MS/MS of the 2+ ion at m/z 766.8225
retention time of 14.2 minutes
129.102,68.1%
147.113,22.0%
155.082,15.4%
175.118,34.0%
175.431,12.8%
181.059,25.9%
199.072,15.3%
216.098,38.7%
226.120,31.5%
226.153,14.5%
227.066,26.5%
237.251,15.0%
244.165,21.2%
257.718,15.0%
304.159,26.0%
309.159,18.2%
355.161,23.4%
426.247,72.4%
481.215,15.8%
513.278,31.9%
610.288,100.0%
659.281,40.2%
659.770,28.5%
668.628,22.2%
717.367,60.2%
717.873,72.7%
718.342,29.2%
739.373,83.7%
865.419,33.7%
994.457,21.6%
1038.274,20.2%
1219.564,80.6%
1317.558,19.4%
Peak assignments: int. PG at 155.08; y1 at 175.12; b2-NH3 at 199.07; b2 at 216.10; int. QP at 226.12; int. PGAE at 355.16; y4 at 426.25; y5 at 513.28; y13-H3PO4(2+) at 610.29; y13(2+) at 659.28; y7 at 739.37; y9-H3PO4 at 865.42; y10-H3PO4 at 994.46; y13-H3PO4 at 1219.56; y13 at 1317.56
Rank 1: SQPGAEGS[Phospho]PESPPGR
How sure: near certain, 99%
PTMs: phosphorylation on S8; Molecular formula: C59H94N19O27P; Monoisotopic mass: 1531.6304 Da; Precursor error: +0.0 ppm; Cleavages seen: 5 of 14; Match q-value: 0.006; Protein match: Muscarinic acetylcholine receptor M1 (Chrm1, P12657); Organism: Mus musculus; Measured neutral mass: 1531.630 Da

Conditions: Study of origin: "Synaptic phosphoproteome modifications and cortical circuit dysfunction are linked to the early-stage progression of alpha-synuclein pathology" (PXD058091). Material from Mus musculus was analysed. The sample: strain: C57; material: sensorimotor cortex homogenate; treatment: alpha-synuclein preformed fibrils; time: 3 months post-injection; extract: phosphopeptide enrichment (PolyMAC). Proteolysis was carried out with trypsin. The peptide ions were fragmented by HCD; the mass spectrometer was Orbitrap Fusion Lumos.